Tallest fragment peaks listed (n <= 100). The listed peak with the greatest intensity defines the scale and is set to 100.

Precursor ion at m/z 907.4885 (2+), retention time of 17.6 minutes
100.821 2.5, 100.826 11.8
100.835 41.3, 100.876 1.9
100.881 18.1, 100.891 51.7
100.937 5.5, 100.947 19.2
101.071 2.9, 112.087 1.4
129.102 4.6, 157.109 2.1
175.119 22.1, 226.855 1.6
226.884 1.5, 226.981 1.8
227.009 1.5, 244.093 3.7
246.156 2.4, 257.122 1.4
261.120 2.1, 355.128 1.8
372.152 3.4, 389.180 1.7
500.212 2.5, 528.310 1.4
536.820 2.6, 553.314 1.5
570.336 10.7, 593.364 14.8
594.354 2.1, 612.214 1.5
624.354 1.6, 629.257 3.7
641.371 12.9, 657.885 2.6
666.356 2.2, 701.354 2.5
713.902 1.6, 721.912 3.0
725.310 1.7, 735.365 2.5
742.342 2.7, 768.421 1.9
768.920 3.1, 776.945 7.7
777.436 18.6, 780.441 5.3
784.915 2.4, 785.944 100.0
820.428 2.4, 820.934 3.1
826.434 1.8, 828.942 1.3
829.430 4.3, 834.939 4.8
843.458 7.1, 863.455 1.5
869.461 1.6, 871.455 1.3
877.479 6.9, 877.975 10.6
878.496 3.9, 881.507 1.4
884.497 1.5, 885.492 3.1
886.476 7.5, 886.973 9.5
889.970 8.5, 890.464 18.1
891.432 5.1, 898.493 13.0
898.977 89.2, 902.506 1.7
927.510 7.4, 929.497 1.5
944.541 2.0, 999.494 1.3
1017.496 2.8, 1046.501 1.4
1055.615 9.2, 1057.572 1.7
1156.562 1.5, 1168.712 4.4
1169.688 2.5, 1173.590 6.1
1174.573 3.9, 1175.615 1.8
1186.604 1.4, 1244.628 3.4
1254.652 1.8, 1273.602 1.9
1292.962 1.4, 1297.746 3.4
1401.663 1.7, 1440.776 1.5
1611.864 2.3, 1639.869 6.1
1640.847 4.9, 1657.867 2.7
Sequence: GADQQEIKFRAPVQAR (prob. 0.99)
Mods: none
Elemental formula: C78H128N26O24
Monoisotopic mass: 1812.9595 Da
Cleavages seen: 13 of 15
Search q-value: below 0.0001
Taxon: Akkermansia muciniphila
Peak annotations: a2 (101.071), imm. R-NH3 (112.087), y1-H2O (157.109), y1 (175.119), b3 (244.093), y2 (246.156), internal QQ (257.122), b4-NH3 (355.128), b4 (372.152), b5 (500.212), y9-NH3++ (528.310), y9++ (536.820), y5-NH3 (553.314), y5 (570.336), y10++ (593.364), b6-NH3 (612.214), y6-NH3 (624.354), b6 (629.257), y6 (641.371), y11++ (657.885), y12++ (721.912), b7-NH3 (725.310), b7 (742.342), y13-H2O++ (776.945), y13-NH3++ (777.436), y7-NH3 (780.441), b14++ (784.915), y13++ (785.944), b15++ (820.428), b15++ iso1 (820.934), y14-NH3++ (834.939), y14++ (843.458), precursor-H2O++ (898.493), precursor-NH3++ (898.977), y8-NH3 (927.510), y8 (944.541), b9-H2O (999.494), b9 (1017.496), y9-NH3 (1055.615), b10-NH3 (1156.562), y10-NH3 (1168.712), b10 (1173.590), b11 (1244.628), y11-NH3 (1297.746), b13 (1440.776), a15 (1611.864), b15 (1639.869)

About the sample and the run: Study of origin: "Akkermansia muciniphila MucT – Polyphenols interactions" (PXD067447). The sample under study is from Akkermansia muciniphila ATCC BAA-835. Recorded for this sample: strain: MucT (ATCC BAA-835); material: cells; medium: basal medium; treatment: vehicle control; time: 21 h. The digesting enzyme was trypsin. Fragmentation by HCD; spectra measured on Orbitrap Exploris 480.